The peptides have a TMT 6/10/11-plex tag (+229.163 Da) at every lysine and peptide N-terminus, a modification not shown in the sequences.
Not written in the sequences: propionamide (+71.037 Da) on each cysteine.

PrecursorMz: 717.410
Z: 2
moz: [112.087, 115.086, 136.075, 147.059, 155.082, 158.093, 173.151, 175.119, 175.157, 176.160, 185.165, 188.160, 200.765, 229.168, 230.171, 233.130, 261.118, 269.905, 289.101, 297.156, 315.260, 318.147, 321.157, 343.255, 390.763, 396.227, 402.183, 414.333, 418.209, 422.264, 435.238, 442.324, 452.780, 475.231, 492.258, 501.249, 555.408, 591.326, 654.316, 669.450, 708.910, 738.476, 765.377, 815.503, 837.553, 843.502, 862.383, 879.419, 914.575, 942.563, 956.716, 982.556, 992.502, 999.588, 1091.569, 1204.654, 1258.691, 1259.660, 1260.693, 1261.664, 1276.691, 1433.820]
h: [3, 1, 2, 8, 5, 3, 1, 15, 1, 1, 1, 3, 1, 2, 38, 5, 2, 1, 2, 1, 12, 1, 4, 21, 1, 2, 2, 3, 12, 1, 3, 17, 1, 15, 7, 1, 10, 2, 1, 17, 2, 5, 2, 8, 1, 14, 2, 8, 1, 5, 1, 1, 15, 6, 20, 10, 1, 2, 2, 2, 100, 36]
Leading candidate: LVLNCVGPYR (secure, 99%)
Elemental formula: C62[13C]4H109N16[15N]O16S; Bond coverage: 8 of 9; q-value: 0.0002; From protein: Saccharopine dehydrogenase-like oxidoreductase (Sccpdh, Q8R127); Measured neutral mass: 1432.805 Da; Residues the ladder does not order: P8-Y9
Peak identities: 112.087 [imm(R-NH3)]; 136.075 [imm(Y)]; 155.082 [int(GP)]; 158.093 [y1-NH3+]; 175.119 [y1+]; 230.171 [intact tag]; 315.260 [a1+]; 318.147 [int(GPY)]; 321.157 [y2-NH3+]; 343.255 [b1+]; 402.183 [int(LNC)]; 414.333 [a2+]; 418.209 [y3-NH3+]; 435.238 [y3+]; 442.324 [b2+]; 475.231 [y4-NH3+]; 492.258 [y4+]; 501.249 [int(VLNC)]; 555.408 [b3+]; 591.326 [y5+]; 669.450 [b4+]; 765.377 [y6+]; 815.503 [a5+]; 843.502 [b5+]; 862.383 [y7-NH3+]; 879.419 [y7+]; 914.575 [a6+]; 942.563 [b6+]; 982.556 [b7-NH3+]; 992.502 [y8+]; 999.588 [b7+]; 1091.569 [y9+]; 1433.820 [parent+]

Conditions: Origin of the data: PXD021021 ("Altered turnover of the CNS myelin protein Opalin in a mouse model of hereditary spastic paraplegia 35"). Taxon: Mus musculus. Sample conditions: material: brain myelin; mixed conditions: wild type and FA2H knockout at 6, 13 and 17 months. The proteins underwent trypsin digestion. Tandem mass spectra were obtained on LTQ Orbitrap Velos. Fragments with a clear isotope pattern were recalculated as singly charged ions.